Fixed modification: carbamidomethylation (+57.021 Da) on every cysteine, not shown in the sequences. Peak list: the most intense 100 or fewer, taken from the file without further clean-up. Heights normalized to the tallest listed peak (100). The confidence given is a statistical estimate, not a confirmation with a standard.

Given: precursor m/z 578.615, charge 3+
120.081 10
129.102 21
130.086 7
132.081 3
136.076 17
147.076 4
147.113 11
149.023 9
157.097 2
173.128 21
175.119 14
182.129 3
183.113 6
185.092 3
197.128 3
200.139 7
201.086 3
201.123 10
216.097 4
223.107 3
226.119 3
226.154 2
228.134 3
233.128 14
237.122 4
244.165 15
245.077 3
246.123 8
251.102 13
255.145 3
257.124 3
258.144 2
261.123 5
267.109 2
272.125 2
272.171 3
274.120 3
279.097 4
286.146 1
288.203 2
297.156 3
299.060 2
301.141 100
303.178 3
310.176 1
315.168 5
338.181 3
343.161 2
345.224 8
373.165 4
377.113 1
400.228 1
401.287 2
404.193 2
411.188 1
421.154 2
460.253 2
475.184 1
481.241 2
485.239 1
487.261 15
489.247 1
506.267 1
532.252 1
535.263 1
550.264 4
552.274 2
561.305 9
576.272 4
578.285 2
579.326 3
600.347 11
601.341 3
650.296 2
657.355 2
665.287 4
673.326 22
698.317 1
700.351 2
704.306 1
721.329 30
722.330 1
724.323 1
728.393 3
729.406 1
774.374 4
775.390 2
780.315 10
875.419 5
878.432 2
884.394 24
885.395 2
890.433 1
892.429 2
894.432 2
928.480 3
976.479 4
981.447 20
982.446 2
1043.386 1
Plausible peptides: {"SISSSPAQTTTPSGEQR": 0.99}
Modified residues: none
Calculated monoisotopic mass: 1732.8228 Da
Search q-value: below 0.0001
From protein: Putative aquaporin-3 (G4V740)
Labelled peaks:
673.326  y6
173.128  a2
175.119  y1
201.123  b2
183.113  b2-H2O
875.419  y8
576.272  y5
774.374  y7
303.178  y2
Likely interfering peptide: SSPYCTDVAR (2+, m/z 578.26): b3 272.125, y3 345.224, y4 460.253, y6 721.329, y7 884.394, y8 981.447

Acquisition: The sample was obtained from Schistosoma mansoni. The study maps the proteins of the esophagus and gut of adult Schistosoma mansoni to find vaccine candidates targeted by protective immunity. Dissected esophageal fragments and male heads were compared by shotgun proteomics with the posterior third of the male body, used as a reference proteome for relative quantification. Sample details: material: male posterior third (back end); time: adult, 45 days after mouse infection; sex: male. Cleavage enzyme: trypsin.